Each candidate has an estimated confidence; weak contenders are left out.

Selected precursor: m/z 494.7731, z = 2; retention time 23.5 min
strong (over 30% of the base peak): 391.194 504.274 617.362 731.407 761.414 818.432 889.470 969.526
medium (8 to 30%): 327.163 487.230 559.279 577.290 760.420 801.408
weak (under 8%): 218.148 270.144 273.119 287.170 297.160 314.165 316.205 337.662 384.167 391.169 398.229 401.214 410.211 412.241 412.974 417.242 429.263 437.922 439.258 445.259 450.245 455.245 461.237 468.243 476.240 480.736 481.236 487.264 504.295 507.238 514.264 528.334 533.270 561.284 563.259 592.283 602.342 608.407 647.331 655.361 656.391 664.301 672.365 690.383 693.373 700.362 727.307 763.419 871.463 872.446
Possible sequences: {"VASNILTDR": 0.99}
Mods: none | Calculated monoisotopic mass: 987.5349 Da | Intensity explained: 53% | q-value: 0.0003 | Organism: Caulobacter vibrioides | Observed mass: 987.532 Da | Residues whose order the peaks leave open: T7-R9
Fragment ions: y2-NH3 273.119, y3 391.194, y7-NH3^2+ 401.214, b5-NH3 468.243, y4 504.274, y5 617.362, y6 731.407, y7-NH3 801.408, y7 818.432, y8-H2O 871.463, y8-NH3 872.446, y8 889.470

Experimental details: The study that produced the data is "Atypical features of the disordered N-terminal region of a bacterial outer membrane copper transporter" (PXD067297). Material from Caulobacter vibrioides NA1000 was analysed. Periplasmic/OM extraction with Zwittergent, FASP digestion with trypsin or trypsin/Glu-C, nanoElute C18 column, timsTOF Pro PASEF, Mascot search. Sample conditions: strain: NA1000; medium: PYE. Cleavage enzyme: trypsin. Mass spectrometer: timsTOF Pro.